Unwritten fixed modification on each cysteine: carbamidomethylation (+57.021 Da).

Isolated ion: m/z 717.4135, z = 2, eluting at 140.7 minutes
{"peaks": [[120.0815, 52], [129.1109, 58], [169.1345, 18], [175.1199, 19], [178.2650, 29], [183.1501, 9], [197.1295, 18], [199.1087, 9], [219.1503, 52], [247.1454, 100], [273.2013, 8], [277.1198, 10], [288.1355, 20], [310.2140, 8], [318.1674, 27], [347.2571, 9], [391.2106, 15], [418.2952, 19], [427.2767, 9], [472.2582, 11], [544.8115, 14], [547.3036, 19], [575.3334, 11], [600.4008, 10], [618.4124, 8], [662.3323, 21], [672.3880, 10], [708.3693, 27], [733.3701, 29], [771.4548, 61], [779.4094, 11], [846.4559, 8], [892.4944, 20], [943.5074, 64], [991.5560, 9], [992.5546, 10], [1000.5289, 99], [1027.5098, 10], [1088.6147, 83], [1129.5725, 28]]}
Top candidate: VFVPVLAPHGVPTT
Estimated confidence: 0.99
Molecular formula: C69H108N16O17 | Calculated mass: 1432.8078 Da | Precursor error: +3.2 ppm | Share of listed intensity explained: 41% | Backbone bonds with an ion: 7 of 13 | Source protein: SAM-dependent methyltransferase protein (RHE_CH03811, Q2K3M7) | Location: 205-218 | Neutral mass: 1432.812 Da | Residues whose order the peaks leave open: V1-F2, P8-V11, P12-T14
Peak assignments:
120.0815: F immonium
219.1503: a2
247.1454: b2
310.2140: int PVL
318.1674: y3
391.2106: int PHGV
544.8115: y11(2+)
708.3693: y7
779.4094: y8
892.4944: y9
991.5560: y10
992.5546: y10 M+1
1088.6147: y11

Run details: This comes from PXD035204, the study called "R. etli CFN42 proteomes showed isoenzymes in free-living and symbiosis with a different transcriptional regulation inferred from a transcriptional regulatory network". The biological source of the sample is Rhizobium etli CFN 42. Experimental condition: strain: CFN42; material: bacteroids from root nodules; setting: symbiosis with Phaseolus vulgaris; time: 18 days post-inoculation. Proteolysis: trypsin. MS instrument: LTQ | fragmentation: HCD.